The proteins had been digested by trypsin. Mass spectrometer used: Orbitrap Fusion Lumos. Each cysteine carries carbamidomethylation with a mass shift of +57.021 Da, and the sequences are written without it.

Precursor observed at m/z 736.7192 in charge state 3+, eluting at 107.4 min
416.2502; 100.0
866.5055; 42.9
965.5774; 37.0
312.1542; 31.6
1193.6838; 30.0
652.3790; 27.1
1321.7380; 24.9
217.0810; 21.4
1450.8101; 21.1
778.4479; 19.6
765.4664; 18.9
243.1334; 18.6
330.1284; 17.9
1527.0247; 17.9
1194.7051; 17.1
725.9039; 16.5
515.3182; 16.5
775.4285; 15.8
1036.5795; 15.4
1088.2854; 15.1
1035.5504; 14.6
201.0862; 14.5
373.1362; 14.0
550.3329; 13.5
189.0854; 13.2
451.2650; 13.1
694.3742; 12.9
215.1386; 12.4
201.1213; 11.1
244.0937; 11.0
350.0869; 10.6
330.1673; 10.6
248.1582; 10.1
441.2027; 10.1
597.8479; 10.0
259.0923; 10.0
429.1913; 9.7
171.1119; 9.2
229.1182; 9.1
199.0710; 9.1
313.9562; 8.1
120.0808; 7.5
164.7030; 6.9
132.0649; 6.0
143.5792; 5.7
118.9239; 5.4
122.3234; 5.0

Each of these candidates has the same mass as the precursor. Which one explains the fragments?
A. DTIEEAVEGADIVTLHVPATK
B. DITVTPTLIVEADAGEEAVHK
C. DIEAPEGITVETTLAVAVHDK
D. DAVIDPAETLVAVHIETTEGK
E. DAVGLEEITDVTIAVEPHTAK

A fits best.

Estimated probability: 99%
Ions assigned: 248.1582 -> y2 | 416.2502 -> y4 | 515.3182 -> y5 | 652.3790 -> y6 | 765.4664 -> y7 | 866.5055 -> y8 | 965.5774 -> y9 | 1193.6838 -> y11 | 1321.7380 -> y13 | 1450.8101 -> y14 | 725.9039 -> y14(2+) | 775.4285 -> y15(2+) | 217.0810 -> b2 | 330.1673 -> b3 | 199.0710 -> b2-H2O | 312.1542 -> b3-H2O | 441.2027 -> b4-H2O | 189.0854 -> a2 | 171.1119 -> int(AV) | 201.0862 -> int(EA) | 201.1213 -> int(VT) | 215.1386 -> int(TI) | 229.1182 -> int(VE) | 243.1334 -> int(IE) | 244.0937 -> int(GAD) | 259.0923 -> int(EE) | 330.1284 -> int(EEA) | 373.1362 -> int(EGAD) | 451.2650 -> int(VTLH)